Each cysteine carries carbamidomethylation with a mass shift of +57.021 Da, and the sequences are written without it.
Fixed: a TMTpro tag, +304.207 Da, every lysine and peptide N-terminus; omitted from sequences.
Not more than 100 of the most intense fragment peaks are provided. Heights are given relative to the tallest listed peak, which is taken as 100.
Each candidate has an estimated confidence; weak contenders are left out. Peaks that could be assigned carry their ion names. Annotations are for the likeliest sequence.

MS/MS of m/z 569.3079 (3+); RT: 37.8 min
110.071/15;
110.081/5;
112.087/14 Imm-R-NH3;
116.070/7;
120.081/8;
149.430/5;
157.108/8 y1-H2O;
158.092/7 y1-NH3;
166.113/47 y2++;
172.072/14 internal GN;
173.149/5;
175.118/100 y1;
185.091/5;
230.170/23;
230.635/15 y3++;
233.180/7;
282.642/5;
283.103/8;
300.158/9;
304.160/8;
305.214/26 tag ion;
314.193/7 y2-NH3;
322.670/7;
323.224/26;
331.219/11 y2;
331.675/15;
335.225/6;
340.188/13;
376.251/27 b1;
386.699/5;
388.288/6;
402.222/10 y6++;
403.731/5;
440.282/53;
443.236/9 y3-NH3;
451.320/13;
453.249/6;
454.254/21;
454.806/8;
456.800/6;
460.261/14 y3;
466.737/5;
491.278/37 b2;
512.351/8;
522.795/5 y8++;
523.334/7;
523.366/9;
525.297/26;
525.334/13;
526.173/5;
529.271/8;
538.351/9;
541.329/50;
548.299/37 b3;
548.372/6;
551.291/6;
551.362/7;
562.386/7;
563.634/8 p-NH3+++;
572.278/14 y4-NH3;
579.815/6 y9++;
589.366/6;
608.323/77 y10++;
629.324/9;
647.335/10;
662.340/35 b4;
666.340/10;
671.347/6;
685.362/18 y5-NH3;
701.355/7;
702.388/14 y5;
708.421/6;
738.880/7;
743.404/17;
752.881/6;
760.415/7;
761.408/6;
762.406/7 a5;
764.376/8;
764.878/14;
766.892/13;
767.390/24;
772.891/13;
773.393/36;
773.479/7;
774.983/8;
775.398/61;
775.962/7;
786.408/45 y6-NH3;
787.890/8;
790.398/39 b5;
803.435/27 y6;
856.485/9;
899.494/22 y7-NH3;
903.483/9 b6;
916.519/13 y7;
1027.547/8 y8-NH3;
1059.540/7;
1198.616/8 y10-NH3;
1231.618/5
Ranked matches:
#1 ADGNQLTLEERR: 99%
Modifications: only the fixed ones; Theoretical neutral mass: 1704.9080 Da; Error: -3.6 ppm; Intensity explained: 48%; Protein's organism: Homo sapiens

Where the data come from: Origin (species): Homo sapiens. Enzymatic digestion was performed using trypsin. The instrument in this experiment was Orbitrap Exploris 480; ions were fragmented by HCD.